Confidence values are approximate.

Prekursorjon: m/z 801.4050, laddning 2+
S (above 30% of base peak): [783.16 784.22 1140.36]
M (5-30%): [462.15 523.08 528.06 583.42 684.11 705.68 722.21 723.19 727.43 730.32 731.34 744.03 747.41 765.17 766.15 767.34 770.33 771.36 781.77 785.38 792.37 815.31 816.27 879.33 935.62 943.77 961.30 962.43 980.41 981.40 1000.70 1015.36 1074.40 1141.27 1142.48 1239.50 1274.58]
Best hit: AYGAVC[Carbamidomethyl]TPDLFLFK
Chance of being right: 99%
Error: -0.3 ppm | Taxon: Ceratopteris richardii | Precursor neutral mass: 1600.795 Da | Residues the ladder does not order: Y2-A4, P8-K14
Assigned peaks: 879.33 y7, 980.41 y8, 1140.36 y9, 1239.50 y10, 766.15 y13²⁺, 462.15 b5, 765.17 y6-NH3, 1141.27 y9 isotope

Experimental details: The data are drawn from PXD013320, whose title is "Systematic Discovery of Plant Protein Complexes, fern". The sample analysed here came from Ceratopteris richardii. Sample conditions: run type: fraction series; material: frond extract; extract: native extract, size exclusion chromatography. Digestion protease: trypsin. Acquisition was done on Orbitrap Fusion. Fragment tolerance: 0.5 m/z.